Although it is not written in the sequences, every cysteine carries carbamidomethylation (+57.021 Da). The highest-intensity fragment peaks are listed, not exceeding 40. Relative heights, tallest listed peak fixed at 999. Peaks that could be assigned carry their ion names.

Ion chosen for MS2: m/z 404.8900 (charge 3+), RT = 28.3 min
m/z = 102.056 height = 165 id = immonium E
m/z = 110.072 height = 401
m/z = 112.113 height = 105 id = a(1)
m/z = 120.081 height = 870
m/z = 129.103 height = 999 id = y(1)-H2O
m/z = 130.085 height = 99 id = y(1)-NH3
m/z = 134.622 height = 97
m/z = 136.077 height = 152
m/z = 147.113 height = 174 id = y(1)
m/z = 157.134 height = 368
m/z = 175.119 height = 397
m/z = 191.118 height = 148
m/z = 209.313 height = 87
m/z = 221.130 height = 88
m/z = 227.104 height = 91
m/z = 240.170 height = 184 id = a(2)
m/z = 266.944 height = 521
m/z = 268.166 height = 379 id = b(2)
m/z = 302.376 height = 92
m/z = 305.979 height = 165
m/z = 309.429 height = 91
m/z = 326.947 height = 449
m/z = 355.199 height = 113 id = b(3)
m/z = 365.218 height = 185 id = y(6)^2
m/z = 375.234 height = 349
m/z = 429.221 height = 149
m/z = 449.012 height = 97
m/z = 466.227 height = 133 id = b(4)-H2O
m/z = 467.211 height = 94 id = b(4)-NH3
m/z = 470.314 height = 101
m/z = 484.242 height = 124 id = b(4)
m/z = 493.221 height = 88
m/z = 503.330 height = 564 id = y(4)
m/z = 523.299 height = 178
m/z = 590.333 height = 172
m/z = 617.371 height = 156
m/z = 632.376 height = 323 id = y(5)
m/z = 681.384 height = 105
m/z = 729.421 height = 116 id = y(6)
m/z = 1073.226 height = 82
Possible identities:
1. [Delta:H(2)C(2)]-LQSEPESIRK (prob. 85%)
2. none of these (prob. 15%)
PTMs: an acetaldehyde adduct on the N-terminus
Calculated mass: 1211.6510 Da
Backbone bonds with an ion: 6 of 9
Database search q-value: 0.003
Protein match: Clathrin light chain A (CLTA, P09496)
Residues: 103-112
Species: Homo sapiens
Measured neutral mass: 1211.648 Da

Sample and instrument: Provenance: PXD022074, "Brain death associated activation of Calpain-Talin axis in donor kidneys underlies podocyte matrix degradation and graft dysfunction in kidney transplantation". This one is from Homo sapiens. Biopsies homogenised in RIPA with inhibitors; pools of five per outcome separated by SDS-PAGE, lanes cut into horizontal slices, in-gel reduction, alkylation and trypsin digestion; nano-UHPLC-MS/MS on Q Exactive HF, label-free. Recorded for this sample: run type: fraction series; material: kidney cortex biopsy, pooled; fraction: gel slice 17. The protease here was trypsin. These spectra were measured on Q Exactive HF.